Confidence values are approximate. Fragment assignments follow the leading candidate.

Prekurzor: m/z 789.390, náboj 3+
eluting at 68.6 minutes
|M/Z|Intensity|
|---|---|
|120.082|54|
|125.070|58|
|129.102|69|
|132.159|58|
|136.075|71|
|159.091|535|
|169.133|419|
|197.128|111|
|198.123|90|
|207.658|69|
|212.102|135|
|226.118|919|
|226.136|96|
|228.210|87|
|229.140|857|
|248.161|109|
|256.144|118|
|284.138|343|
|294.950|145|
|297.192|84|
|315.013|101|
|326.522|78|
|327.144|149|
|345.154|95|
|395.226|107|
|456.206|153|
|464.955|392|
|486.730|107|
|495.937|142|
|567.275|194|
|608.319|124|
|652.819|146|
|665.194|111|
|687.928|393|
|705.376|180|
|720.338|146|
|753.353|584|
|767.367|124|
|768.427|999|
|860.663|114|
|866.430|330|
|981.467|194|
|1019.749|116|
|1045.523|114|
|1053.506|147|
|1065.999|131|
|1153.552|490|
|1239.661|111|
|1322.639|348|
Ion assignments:
248.161 → y2 +TK
395.226 → y3 +F
567.275 → y5 +GD
284.138 → y5^2
753.353 → y6 +W
866.430 → y7 +I
981.467 → y8 +D
1153.552 → y10 +TA
767.367 → y14^2
226.118 → b3 +GAP
608.319 → b6 +VPW
705.376 → b7 +P
1045.523 → b10 +QPN[+0.9840]
129.102 → y1-H2O
652.819 → y12-NH3^2
198.123 → a3
169.133 → PV-CO internal
197.128 → PV internal
456.206 → PATAD internal
120.082 → Imm-F
159.091 → Imm-W
Interpretation: GAPVPWPQPN[+0.9840]PATADIWGDFTK
Probability correct: 90%
Could also be: GAPVPWPQPNPATADIWGDFTK with an M+1 precursor - 5%
Modifications: deamidation on N10
Explained intensity: 50%
Backbone bonds with an ion: 12 of 21

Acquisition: Origin (species): Homo sapiens. Fragmentation mode: HCD.